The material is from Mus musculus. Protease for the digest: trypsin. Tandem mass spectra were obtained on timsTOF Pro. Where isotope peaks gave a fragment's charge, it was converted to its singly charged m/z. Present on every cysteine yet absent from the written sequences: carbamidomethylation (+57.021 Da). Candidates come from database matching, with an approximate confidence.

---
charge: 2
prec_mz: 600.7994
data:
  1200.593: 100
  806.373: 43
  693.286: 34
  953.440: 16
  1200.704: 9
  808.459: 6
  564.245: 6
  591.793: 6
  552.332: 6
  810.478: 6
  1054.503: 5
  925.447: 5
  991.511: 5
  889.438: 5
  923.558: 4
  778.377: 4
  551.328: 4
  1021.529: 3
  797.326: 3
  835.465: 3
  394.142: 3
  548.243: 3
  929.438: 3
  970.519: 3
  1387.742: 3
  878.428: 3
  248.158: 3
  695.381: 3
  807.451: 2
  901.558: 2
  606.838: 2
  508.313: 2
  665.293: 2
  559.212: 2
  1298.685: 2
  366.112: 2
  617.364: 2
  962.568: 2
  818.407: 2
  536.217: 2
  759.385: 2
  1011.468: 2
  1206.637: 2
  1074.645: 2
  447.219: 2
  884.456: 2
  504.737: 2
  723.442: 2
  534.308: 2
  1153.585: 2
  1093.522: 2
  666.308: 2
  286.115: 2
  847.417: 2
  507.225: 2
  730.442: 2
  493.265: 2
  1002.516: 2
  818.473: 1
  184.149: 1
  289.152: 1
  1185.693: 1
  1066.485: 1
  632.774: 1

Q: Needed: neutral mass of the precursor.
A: The m/z less the proton mass (1.00728), all multiplied by 2, is 1199.584 Da.

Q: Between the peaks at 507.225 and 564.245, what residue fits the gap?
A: That is a gap of 57.020, so it matches glycine (G) (residue mass 57.021).

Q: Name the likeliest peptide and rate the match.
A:
#1 M[Oxidation]T[Dehydrated]YIGEIFTK (probable)

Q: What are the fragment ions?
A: y2 (248.16); b3 (394.14); GEIF internal (447.22); b4 (507.23); y4 (508.31); b5 (564.25); prec-H2O++ (591.79); a6 (665.29); b6 (693.29); a7 (778.38); b7 (806.37); y7 (807.45); b8-CH4SO (889.44); a8 (925.45); b8 (953.44); y8 (970.52); b9 (1054.50); prec (1200.59)

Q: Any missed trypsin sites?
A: No missed cleavages.

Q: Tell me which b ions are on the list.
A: b3, b4, b5, b6, b7, b8 and b9.